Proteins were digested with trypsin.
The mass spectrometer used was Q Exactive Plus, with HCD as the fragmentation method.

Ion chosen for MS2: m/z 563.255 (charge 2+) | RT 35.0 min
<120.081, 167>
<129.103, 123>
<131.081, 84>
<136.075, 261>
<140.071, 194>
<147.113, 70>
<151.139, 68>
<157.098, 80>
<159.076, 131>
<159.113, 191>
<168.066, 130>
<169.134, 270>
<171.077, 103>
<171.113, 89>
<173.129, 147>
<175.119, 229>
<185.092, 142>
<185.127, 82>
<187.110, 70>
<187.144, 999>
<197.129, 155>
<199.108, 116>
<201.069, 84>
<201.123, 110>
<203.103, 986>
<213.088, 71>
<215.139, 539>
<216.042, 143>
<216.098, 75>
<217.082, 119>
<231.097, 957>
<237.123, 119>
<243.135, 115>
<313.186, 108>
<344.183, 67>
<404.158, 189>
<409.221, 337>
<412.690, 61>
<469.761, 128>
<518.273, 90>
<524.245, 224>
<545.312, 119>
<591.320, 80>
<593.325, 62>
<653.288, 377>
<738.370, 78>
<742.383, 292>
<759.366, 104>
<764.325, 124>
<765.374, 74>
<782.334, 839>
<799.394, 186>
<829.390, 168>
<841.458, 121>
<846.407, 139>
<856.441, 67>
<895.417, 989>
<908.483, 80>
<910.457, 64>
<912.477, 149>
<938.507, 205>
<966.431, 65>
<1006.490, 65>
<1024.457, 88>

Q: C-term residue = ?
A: Arginine, symbol R.

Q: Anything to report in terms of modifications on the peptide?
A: No.

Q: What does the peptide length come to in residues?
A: 9 residues long.

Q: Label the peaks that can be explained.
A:
- imm. F, 120.081
- y1, 175.119
- a2, 203.103
- b2-H2O, 213.088
- internal-EI-CO, 215.139
- b2, 231.097
- internal-EI, 243.135
- b3, 344.183
- y3, 409.221
- y4, 524.245
- y5, 653.288
- y6-H2O, 764.325
- y6, 782.334
- y7, 895.417
- y8, 1024.457

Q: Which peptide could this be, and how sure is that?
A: {"TEIEEDSFR": "near certain"}

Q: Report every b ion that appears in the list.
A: b2 and b3.

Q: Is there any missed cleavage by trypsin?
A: Zero missed sites.

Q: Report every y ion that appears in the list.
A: y1, y3, y4, y5, y6, y7 and y8.

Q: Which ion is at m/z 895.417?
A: You are looking at y7 at m/z 895.417, which corresponds to the last 7 residues (IEEDSFR), charge 1+.